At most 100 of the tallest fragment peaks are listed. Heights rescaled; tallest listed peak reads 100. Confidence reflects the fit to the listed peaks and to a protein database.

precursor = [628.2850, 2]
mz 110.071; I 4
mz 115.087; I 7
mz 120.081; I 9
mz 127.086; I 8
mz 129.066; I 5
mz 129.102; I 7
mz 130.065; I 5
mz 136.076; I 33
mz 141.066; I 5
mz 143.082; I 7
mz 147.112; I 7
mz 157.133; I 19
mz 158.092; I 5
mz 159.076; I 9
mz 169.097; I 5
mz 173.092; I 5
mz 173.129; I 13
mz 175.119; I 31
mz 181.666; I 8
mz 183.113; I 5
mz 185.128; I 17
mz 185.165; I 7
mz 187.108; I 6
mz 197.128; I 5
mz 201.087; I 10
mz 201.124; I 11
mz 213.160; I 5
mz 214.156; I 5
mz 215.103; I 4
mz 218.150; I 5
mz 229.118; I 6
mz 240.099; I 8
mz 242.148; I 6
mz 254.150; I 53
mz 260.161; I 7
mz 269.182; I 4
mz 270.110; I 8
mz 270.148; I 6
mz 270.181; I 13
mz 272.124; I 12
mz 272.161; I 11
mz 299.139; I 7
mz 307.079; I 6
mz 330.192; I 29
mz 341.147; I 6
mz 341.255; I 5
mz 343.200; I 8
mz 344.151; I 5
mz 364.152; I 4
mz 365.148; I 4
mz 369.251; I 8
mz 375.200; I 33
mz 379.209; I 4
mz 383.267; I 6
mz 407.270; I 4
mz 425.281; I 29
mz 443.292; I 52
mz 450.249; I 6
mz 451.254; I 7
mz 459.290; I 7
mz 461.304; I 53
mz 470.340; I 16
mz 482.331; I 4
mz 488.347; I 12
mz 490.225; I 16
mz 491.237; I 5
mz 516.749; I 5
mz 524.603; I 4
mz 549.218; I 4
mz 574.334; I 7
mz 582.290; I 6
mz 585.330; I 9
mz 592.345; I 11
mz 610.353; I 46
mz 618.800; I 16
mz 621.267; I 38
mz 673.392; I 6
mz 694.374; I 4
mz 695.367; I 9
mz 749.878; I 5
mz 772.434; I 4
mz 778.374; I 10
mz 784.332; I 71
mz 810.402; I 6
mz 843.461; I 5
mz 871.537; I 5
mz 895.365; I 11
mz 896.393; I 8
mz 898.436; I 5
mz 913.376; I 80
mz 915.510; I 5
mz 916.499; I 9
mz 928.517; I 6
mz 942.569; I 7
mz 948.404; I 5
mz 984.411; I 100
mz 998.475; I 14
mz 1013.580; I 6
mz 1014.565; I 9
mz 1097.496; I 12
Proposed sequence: ASLAEYMDAER
P(correct): 0.99
Modifications: none; Calculated monoisotopic mass: 1254.5551 Da; Explained intensity: 40%; Cleavages seen: 8 of 10; Protein match: Aminopeptidase N (pepN, L7N655); Location: 219-229; Protein's organism: Mycobacterium tuberculosis; Order taken from the database: A1-S2, A9-E10
Peak assignments: 175.119 = y(1), 375.200 = y(3), 490.225 = y(4), 621.267 = y(5), 784.332 = y(6), 913.376 = y(7), 984.411 = y(8), 1097.496 = y(9), 159.076 = b(2), 272.161 = b(3), 343.200 = b(4), 158.092 = y(1)-NH3, 895.365 = y(7)-H2O, 141.066 = b(2)-H2O, 254.150 = b(3)-H2O, 364.152 = AEY internal, 136.076 = imm(Y)

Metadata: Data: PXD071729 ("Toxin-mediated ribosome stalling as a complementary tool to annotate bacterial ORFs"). The sample is from Mycobacterium tuberculosis H37Rv. Proteolytic enzyme: trypsin. The data come from Orbitrap Eclipse.